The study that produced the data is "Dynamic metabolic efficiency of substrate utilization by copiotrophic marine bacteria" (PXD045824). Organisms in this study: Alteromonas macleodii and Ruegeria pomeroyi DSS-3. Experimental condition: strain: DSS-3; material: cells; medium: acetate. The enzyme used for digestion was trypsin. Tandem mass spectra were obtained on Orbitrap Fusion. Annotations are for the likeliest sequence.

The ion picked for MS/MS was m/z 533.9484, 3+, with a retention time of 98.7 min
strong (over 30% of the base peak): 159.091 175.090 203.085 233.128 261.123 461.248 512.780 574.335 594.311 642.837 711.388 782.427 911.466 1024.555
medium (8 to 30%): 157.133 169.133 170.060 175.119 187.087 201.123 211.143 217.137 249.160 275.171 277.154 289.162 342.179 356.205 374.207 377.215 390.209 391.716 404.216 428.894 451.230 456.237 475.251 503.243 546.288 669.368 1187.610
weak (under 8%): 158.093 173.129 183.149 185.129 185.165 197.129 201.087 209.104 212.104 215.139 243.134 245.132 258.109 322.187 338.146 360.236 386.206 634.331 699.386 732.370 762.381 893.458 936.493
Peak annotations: 175.119 [y1], 289.162 [y3], 390.209 [y4], 461.248 [y5], 574.335 [y6], 711.388 [y7], 782.427 [y8], 391.716 [y8++], 911.466 [y9], 456.237 [y9++], 1024.555 [y10], 512.780 [y10++], 1187.610 [y11], 594.311 [y11++], 642.837 [y12++], 428.894 [y12+++], 699.386 [y13++], 203.085 [b2], 158.093 [y1-NH3], 893.458 [y9-H2O], 634.331 [y12-NH3++], 175.090 [a2], 157.133 [internal-LA-CO], 183.149 [internal-LP-CO], 185.129 [internal-LA], 201.087 [internal-EA], 209.104 [internal-AH], 211.143 [internal-LP], 215.139 [internal-IE-CO], 217.137 [internal-ML-CO], 233.128 [internal-PY-CO], 243.134 [internal-IE], 245.132 [internal-ML], 249.160 [internal-YI-CO], 261.123 [internal-PY], 277.154 [internal-YI], 322.187 [internal-AHL], 338.146 [internal-EAH], 374.207 [internal-LPY], 451.230 [internal-IEAH]
Peptide call: AMLPYIEAHLATGGR
ID confidence: near certain, 99%
Other contenders: nothing close
Precursor error: -0.3 ppm
Matched intensity: 79%
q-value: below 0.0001
Taxon: Ruegeria pomeroyi
Observed mass: 1598.823 Da
Order not shown by the fragments: A1-M2